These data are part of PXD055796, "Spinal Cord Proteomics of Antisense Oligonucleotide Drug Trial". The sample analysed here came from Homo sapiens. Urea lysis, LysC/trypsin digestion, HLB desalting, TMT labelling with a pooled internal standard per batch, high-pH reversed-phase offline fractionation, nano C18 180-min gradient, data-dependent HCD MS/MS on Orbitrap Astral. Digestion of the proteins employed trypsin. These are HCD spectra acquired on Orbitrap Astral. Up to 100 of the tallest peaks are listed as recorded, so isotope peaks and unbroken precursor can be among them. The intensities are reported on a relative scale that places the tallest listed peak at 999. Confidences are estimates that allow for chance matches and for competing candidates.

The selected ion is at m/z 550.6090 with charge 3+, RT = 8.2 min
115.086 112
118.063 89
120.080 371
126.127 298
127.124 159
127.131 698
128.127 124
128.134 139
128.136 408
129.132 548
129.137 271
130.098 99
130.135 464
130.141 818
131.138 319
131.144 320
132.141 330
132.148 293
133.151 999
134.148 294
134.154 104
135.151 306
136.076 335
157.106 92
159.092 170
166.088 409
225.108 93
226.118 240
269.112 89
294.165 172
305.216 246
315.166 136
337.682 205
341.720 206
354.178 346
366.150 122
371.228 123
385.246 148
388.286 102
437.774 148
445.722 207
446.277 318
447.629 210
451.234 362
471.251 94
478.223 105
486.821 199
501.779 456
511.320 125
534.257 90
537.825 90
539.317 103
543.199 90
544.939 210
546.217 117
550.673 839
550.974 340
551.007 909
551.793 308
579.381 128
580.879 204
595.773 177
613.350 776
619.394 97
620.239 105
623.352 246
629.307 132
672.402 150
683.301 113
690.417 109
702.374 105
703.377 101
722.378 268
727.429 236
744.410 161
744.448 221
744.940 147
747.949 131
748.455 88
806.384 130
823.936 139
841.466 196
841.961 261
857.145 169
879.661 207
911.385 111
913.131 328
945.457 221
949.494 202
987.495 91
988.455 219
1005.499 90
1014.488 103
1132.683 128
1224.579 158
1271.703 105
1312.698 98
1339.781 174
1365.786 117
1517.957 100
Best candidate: (tmtpro)-AYYENSPQQVF
Confidence: 50%
Peak annotations: 166.088 [y1+] | 539.317 [b2+] | 702.374 [b3+] | 945.457 [b5+] | 1014.488 [b6-H2O+] | 511.320 [a2+] | 544.939 [precursor-NH3+++] | 120.080 [imm(F)] | 136.076 [imm(Y)] | 305.216 [intact tag] | 126.127 [reporter] | 127.124 [reporter] | 127.131 [reporter] | 128.127 [reporter] | 128.134 [reporter] | 128.136 [reporter] | 129.132 [reporter] | 129.137 [reporter] | 130.135 [reporter] | 130.141 [reporter] | 131.138 [reporter] | 131.144 [reporter] | 132.141 [reporter] | 132.148 [reporter] | 133.151 [reporter] | 134.148 [reporter] | 134.154 [reporter] | 135.151 [reporter]